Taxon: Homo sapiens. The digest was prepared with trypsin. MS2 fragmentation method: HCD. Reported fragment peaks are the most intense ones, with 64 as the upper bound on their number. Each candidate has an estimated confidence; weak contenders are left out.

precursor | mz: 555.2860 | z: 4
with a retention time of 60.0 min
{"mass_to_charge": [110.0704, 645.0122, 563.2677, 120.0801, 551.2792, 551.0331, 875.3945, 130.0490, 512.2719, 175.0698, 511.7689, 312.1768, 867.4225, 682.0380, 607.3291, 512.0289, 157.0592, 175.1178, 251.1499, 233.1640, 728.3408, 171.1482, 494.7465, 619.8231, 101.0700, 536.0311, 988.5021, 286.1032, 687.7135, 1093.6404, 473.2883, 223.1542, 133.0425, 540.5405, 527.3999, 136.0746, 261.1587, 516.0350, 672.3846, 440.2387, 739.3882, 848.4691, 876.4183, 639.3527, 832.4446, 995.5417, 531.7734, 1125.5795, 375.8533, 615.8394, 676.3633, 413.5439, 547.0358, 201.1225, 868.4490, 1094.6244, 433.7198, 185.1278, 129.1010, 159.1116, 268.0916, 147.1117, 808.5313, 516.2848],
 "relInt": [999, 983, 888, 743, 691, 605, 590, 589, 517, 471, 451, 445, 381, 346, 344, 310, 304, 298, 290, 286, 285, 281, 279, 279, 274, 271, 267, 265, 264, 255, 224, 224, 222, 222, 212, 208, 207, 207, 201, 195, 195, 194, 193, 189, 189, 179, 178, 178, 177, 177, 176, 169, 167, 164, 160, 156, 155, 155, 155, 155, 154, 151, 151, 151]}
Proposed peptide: (+42.01)-DQLRPSQLLHLFC(+57.02)QQHR
Estimated confidence: secure, 99%
PTMs: acetylation on the N-terminus and carbamidomethylation on C13
Formula: C96H152N32O27S
Calculated mass: 2217.1225 Da
Mass error: -3.4 ppm
Protein match: Dysferlin (DYSF, O75923)
Position in protein: 1694-1710
Labelled peaks:
110.0704 Imm-H
645.0122 y15+++
563.2677 y8++
120.0801 Imm-F
551.2792 y4-NH3
551.0331 precursor-NH3++++
875.3945 y6
130.0490 a1
312.1768 y2
867.4225 b7
607.3291 y14+++
175.1178 y1
251.1499 internal LH
233.1640 internal LF-CO
728.3408 y5
494.7465 y7++
619.8231 y9++
101.0700 Imm-Q
988.5021 y7
286.1032 b2
687.7135 y16+++
223.1542 internal LH-CO
133.0425 Imm-C(cam)
261.1587 internal LF
516.0350 y16++++
672.3846 b11++
440.2387 y3
739.3882 b6
832.4446 y13++
375.8533 y8+++
615.8394 b10++
676.3633 y10++
413.5439 y9+++
268.0916 b2-H2O
516.2848 y16++++ M+1